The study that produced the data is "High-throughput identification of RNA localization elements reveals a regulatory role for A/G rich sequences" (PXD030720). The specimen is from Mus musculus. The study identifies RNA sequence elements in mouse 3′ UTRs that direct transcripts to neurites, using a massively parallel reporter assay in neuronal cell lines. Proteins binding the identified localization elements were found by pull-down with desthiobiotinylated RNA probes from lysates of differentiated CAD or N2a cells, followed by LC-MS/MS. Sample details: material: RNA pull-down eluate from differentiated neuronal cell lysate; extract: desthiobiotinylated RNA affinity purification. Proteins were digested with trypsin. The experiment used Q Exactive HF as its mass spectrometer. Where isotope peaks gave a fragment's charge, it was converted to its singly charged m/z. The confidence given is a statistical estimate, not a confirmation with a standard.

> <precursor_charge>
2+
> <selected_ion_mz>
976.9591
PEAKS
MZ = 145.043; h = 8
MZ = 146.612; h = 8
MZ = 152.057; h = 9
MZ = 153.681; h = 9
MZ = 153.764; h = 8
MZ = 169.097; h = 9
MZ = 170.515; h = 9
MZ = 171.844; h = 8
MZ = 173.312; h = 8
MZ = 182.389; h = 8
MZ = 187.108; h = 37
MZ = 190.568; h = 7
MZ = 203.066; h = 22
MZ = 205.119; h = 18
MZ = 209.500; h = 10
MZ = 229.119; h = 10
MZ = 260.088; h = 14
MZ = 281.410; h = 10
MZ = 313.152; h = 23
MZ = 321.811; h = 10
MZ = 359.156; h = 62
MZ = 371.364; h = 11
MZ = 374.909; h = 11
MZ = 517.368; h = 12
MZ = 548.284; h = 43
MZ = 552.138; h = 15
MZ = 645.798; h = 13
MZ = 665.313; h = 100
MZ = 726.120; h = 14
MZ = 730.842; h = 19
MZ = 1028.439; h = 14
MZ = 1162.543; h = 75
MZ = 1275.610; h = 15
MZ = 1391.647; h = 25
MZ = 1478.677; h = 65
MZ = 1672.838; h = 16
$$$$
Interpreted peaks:
- y2+, 205.119
- b2+, 229.119
- b4+, 548.284
- b10+, 1162.543
- b11+, 1275.610
- y2-H2O+, 187.108
- y4-H2O+, 359.156
- b13-NH3++, 730.842
- int(GDS), 260.088
Best candidate: DLYRPLSSDDLDSVGDSV [highly likely, 90%]
Monoisotopic mass: 1951.9011 Da; Precursor mass error: +1.3 ppm; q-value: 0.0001; From protein: Isoform 2 of Serine/threonine-protein kinase DCLK1 (Dclk1, Q9JLM8-2); Location: 346-363; Organism: Mus musculus